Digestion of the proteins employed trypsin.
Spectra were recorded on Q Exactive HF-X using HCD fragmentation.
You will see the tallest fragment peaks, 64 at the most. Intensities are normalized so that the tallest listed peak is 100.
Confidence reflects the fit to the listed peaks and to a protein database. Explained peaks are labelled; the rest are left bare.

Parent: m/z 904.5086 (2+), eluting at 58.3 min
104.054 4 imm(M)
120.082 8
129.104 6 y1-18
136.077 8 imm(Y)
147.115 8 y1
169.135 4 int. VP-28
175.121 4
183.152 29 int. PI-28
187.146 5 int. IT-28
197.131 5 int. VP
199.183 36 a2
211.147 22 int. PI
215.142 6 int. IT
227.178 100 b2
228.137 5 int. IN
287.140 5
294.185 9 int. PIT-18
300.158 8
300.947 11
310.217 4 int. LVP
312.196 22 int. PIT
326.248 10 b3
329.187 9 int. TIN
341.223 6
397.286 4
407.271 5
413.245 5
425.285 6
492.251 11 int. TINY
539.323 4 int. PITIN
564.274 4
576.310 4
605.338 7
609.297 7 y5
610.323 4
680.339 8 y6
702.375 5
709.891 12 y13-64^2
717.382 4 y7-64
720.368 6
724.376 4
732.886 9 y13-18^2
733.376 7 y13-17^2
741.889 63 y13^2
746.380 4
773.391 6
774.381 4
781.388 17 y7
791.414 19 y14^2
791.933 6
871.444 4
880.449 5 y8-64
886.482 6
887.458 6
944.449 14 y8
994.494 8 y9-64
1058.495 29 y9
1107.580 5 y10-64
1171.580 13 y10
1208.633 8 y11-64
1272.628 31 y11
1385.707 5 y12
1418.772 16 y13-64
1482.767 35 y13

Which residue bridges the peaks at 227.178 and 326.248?
The match is valine (V): gap 99.070, residue mass 99.068.

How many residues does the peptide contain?
16 amino acid residues.

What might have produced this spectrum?
LLVPITINYTASDM(ox)LK, 99%

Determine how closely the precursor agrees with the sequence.
The calculated m/z equals 904.4973; accordingly, the error equals +12.5 ppm.

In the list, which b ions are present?
b2 and b3.

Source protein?
DNA mismatch repair protein MutL (mutL, A0ABS7V2W3, Leuconostoc gelidum), residues 507 to 522.

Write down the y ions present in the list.
y1, y5, y6, y7, y8, y9, y10, y11, y12, y13 and y14.